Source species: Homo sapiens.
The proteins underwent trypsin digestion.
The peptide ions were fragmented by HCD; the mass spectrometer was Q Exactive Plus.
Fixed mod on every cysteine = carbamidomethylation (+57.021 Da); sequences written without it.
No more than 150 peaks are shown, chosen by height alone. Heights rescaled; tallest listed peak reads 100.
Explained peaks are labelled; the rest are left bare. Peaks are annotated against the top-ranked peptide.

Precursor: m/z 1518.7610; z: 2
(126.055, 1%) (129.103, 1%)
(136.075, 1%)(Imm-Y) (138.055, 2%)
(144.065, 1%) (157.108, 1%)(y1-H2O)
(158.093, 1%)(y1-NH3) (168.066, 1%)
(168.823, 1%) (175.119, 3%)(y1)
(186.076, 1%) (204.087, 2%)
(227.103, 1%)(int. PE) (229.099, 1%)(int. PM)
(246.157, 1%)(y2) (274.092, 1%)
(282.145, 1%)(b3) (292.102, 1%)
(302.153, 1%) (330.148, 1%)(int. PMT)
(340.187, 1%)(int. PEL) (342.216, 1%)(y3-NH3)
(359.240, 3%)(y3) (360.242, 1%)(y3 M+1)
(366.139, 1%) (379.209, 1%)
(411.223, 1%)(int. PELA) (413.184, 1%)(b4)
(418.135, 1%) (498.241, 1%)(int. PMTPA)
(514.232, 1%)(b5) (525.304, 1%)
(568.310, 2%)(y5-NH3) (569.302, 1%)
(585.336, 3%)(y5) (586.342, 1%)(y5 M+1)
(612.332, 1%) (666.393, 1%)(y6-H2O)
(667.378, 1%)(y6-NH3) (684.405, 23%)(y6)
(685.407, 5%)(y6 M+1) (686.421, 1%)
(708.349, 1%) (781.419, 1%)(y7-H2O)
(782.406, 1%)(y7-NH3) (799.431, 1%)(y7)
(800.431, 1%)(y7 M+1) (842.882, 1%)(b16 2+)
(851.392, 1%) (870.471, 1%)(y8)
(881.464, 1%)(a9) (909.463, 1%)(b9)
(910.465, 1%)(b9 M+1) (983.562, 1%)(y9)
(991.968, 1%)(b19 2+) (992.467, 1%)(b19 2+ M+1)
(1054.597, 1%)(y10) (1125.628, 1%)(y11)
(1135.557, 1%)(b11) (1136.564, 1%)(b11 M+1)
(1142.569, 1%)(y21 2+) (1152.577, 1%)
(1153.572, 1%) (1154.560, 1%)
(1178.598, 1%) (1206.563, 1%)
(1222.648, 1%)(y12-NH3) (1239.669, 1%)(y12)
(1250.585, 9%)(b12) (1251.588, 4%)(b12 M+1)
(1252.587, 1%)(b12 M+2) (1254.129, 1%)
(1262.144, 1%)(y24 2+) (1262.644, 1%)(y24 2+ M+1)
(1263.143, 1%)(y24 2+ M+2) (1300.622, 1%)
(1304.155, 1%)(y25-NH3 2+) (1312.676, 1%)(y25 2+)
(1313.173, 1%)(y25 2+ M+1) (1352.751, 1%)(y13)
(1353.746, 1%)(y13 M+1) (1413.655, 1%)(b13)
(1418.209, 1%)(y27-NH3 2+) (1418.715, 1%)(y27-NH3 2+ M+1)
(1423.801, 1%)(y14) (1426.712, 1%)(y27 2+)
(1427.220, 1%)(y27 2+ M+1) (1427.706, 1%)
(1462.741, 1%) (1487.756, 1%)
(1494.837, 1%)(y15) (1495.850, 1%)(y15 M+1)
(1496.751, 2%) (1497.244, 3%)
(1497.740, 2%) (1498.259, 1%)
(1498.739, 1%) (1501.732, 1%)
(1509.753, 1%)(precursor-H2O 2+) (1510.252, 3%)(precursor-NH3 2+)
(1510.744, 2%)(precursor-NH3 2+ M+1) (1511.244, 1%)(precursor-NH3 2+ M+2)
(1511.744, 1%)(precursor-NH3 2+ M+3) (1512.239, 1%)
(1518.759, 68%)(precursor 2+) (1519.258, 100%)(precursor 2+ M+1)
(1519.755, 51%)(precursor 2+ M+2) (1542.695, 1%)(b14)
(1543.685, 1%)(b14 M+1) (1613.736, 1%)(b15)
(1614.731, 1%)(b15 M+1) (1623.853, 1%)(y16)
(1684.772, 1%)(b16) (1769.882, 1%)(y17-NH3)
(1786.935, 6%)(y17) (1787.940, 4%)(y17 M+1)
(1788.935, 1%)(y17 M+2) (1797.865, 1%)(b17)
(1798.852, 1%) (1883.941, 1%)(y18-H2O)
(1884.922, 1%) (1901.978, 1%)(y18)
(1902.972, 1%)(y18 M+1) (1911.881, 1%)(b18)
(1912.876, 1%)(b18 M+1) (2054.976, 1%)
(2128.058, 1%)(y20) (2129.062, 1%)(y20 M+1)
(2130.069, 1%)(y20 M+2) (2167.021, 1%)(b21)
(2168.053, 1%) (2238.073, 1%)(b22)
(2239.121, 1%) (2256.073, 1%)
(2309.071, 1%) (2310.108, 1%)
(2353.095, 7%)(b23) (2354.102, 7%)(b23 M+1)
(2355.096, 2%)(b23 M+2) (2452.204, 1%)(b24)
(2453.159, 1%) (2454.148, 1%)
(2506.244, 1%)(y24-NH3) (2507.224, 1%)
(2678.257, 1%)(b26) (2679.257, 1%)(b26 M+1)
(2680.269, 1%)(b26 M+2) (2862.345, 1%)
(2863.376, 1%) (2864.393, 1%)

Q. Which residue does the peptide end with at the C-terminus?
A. Arginine (R).

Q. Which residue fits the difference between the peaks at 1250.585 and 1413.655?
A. The interval measures 163.070 and matches tyrosine (Y), residue mass 163.063.

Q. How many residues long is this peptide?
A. The peptide has 29 residues.

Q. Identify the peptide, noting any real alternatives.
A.
1) [+42.0106]-AAPMTPAARPEDYEAALNAALADVPELAR (prob. 99%)

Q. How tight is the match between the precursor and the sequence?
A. The expected m/z is 1518.7584, making the error +1.7 ppm.

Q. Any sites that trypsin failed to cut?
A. The peptide contains none.

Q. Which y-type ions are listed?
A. y1, y2, y3, y5, y6, y7, y8, y9, y10, y11, y12, y13, y14, y15, y16, y17, y18, y20, y21, y24, y25 and y27.

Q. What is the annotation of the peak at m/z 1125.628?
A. Peak m/z 1125.628 -> y11: the last 11 residues (AALADVPELAR), charge 1+.